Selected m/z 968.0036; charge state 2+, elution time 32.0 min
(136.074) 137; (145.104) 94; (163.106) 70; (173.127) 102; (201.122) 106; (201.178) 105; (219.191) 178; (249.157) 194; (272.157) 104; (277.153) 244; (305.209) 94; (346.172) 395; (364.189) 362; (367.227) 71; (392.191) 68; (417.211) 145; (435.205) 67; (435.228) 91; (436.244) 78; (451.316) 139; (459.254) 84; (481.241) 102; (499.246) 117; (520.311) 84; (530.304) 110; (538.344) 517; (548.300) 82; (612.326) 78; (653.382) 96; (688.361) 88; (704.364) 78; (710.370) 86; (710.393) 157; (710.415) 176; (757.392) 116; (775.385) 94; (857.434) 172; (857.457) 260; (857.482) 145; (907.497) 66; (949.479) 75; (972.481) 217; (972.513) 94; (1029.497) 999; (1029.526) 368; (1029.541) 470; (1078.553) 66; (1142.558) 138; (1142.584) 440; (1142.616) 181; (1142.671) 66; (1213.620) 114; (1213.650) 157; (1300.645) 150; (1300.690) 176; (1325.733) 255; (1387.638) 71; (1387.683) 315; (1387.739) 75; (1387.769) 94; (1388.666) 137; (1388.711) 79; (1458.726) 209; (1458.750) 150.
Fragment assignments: y1 +K[iTRAQ8plex] (451.32); y2 +S (538.34); y3 +D (653.38); y4 +G (710.39); y5 +F (857.46); y6 +D (972.48); y7 +G (1029.53); y8 +L (1142.58); y9 +A (1213.65); y10 +S (1300.69); y11 +S (1387.68); y12 +A (1458.73); b2 +LY (277.15); b3 +S (364.19); b5 +IA (548.30); b11 (1078.55); b3-H2O (346.17); b4-H2O (459.25); b5-H2O (530.30); b7-H2O (704.36); b8-H2O (775.39); a2 (249.16); a5 (520.31); int SI-CO (173.13); int SI (201.12); int SIA (272.16); Y immonium (136.07); intact tag (305.21)
Possible identities: {"LYSIASSALGDFGDSK[iTRAQ8plex]": "almost certain"}
Modifications: an iTRAQ 8-plex tag on K16; Chemical formula: C79[13C]7H135N20[15N]O29; Theoretical neutral mass: 1933.9940 Da; Error: -0.7 ppm; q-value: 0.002; Neutral mass: 1933.993 Da; Residues the ladder does not order: L1-Y2

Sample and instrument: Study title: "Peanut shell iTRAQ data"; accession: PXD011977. The sample is from Arachis hypogaea. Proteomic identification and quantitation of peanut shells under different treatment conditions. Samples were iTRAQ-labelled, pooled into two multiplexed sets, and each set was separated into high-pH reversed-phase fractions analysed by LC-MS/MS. Conditions of this sample: run type: fraction series; material: shell; extract: high-pH reversed-phase peptide fraction; itraq channels: mixed treatment conditions. The peptides come from proteins digested with trypsin. The data come from TripleTOF 5600.